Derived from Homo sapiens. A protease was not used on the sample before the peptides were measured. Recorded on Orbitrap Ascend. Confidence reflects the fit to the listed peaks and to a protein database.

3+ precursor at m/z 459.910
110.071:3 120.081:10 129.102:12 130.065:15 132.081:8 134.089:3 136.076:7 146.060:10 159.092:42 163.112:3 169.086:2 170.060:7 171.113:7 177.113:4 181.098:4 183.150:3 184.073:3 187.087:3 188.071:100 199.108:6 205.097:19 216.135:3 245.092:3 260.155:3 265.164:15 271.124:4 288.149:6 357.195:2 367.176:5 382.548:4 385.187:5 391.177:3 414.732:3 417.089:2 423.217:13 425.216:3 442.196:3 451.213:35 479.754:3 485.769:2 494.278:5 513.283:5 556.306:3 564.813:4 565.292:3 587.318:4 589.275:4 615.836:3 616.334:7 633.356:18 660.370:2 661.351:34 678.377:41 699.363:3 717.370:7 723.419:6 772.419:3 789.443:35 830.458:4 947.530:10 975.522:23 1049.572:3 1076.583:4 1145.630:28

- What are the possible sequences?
  RMYPLKPTWW (secure)

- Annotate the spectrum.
  159.092 W immonium | 451.213 b3 | 789.443 b6 | 661.351 b5 | 205.097 y1 | 633.356 a5 | 423.217 a3 | 136.076 Y immonium | 717.370 y5 | 288.149 b2 | 723.419 internal PLKPTW | 367.176 internal PTW-H2O | 513.283 internal KPTW | 494.278 b8^2 | 385.187 internal PTW | 830.458 y6 | 271.124 b2-NH3 | 587.318 b9^2 | 589.275 y4 | 260.155 a2 | 391.177 y2 | 699.363 y5-H2O | 772.419 b6-NH3 | 187.087 y1-H2O

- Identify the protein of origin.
  Sodium/potassium-transporting ATPase subunit alpha-1 (ATP1A1, P05023), residues 979 to 988.

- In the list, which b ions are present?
  b2, b3, b5, b6, b8 and b9.